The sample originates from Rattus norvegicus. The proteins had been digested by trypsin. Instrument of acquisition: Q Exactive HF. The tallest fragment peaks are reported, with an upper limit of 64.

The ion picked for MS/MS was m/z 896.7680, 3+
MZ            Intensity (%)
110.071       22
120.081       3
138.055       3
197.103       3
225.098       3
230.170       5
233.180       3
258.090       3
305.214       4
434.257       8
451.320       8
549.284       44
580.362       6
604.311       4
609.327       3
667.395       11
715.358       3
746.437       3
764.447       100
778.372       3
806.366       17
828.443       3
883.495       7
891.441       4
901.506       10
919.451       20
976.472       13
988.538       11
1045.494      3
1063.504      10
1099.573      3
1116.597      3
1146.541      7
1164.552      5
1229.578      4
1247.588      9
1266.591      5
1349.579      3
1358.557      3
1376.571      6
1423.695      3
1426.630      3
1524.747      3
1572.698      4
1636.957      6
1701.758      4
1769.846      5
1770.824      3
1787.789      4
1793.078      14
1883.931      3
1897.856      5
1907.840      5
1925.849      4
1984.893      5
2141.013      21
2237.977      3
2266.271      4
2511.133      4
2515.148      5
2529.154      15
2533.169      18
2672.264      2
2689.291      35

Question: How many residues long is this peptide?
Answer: 18 residues.

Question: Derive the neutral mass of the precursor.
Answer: Using (m/z − 1.00728) × 3, the mass is 2687.282 Da.

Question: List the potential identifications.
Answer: (tmtpro)-EDPC(cam)IGSTTC(cam)FQSHPSEK(tmtpro) (0.99)

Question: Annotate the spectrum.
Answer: 764.45 is y4 | 549.28 is b2 | 110.07 is imm H | 919.45 is b5 | 806.37 is b4 | 976.47 is b6 | 667.40 is y3 | 988.54 is y6 | 901.51 is y5 | 1063.50 is b7 | 1247.59 is b9-H2O | 451.32 is y1 | 434.26 is b1 | 883.50 is y5-H2O | 1146.54 is b8-H2O | 580.36 is y2 | 1769.85 is y13 | 1164.55 is b8 | 1787.79 is b13 | 305.21 is intact tag | 1572.70 is b11 | 120.08 is imm F | 746.44 is y4-H2O | 1524.75 is y10 | 1423.70 is y9 | 1116.60 is y7 | 225.10 is internal-SH | 1045.49 is b7-H2O | 1099.57 is y7-NH3 | 778.37 is a4 | 2237.98 is b17 | 197.10 is internal-SH-CO | 258.09 is internal-PC(cam)

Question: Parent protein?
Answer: Gap junction protein (Gjc3, F1LPT0), residues 171 to 188 (shared; other genes: 1).